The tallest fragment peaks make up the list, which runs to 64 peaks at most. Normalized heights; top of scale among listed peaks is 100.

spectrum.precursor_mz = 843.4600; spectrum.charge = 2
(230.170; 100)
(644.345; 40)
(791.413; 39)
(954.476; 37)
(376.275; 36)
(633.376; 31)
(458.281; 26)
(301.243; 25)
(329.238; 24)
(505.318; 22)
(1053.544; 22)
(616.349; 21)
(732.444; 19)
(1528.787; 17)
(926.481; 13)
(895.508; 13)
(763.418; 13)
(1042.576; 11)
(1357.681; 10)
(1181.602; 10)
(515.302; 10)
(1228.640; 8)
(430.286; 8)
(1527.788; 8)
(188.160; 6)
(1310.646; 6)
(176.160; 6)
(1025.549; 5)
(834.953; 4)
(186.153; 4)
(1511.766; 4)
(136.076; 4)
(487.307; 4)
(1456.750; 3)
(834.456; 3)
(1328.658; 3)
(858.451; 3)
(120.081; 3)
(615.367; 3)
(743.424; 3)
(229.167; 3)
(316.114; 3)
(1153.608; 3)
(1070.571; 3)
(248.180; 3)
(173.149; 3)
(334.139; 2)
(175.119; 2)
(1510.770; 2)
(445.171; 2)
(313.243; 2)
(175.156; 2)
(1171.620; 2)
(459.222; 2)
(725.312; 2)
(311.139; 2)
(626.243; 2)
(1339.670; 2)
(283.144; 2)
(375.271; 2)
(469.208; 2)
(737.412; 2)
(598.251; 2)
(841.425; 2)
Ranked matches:
1. (+229.16)-VEGEFYVQEK(+229.16)	almost certain, 99%
Modified residues: a TMT 6/10/11-plex tag on the N-terminus and a TMT 6/10/11-plex tag on K10
Mass error: -1.4 ppm
Intensity explained: 86%
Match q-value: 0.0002
Residues the ladder does not order: none
Identified fragments:
(230.170; 100) <intact tag>
(644.345; 40) <b4+>
(791.413; 39) <b5+>
(954.476; 37) <b6+>
(376.275; 36) <y1+>
(633.376; 31) <y3+>
(458.281; 26) <b2+>
(301.243; 25) <a1+>
(329.238; 24) <b1+>
(505.318; 22) <y2+>
(1053.544; 22) <b7+>
(616.349; 21) <y3-NH3+>
(732.444; 19) <y4+>
(1528.787; 17) <?>
(926.481; 13) <a6+>
(895.508; 13) <y5+>
(763.418; 13) <a5+>
(1042.576; 11) <y6+>
(1357.681; 10) <y9+>
(1181.602; 10) <b8+>
(515.302; 10) <b3+>
(1228.640; 8) <y8+>
(430.286; 8) <a2+>
(1527.788; 8) <?>
(188.160; 6) <?>
(1310.646; 6) <b9+>
(176.160; 6) <?>
(1025.549; 5) <y6-NH3+>
(834.953; 4) <p-NH3++>
(186.153; 4) <?>
(1511.766; 4) <?>
(136.076; 4) <immonium Y>
(487.307; 4) <a3+>
(1456.750; 3) <?>
(834.456; 3) <p-H2O++>
(1328.658; 3) <?>
(858.451; 3) <?>
(120.081; 3) <immonium F>
(615.367; 3) <y3-H2O+>
(743.424; 3) <?>
(229.167; 3) <?>
(316.114; 3) <int EGE>
(1153.608; 3) <y7-H2O+>
(1070.571; 3) <?>
(248.180; 3) <?>
(173.149; 3) <?>
(334.139; 2) <int GEF>
(175.119; 2) <?>
(1510.770; 2) <?>
(445.171; 2) <?>
(313.243; 2) <?>
(175.156; 2) <?>
(1171.620; 2) <y7+>
(459.222; 2) <?>
(725.312; 2) <?>
(311.139; 2) <int FY>
(626.243; 2) <?>
(1339.670; 2) <y9-H2O+>
(283.144; 2) <int FY-CO>
(375.271; 2) <?>
(469.208; 2) <?>
(737.412; 2) <?>
(598.251; 2) <?>
(841.425; 2) <?>

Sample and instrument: Sample source (organism): Drosophila melanogaster. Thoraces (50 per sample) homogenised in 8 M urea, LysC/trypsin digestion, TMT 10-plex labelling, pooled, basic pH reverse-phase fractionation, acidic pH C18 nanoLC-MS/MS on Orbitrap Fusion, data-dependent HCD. Conditions of this sample: run type: fraction series; strain: w1118; material: thorax (skeletal muscle), male; mixed conditions: age 1 week and 8 weeks; fraction: 8. Proteolysis was carried out with trypsin. Instrument = Orbitrap Fusion; fragmentation = HCD.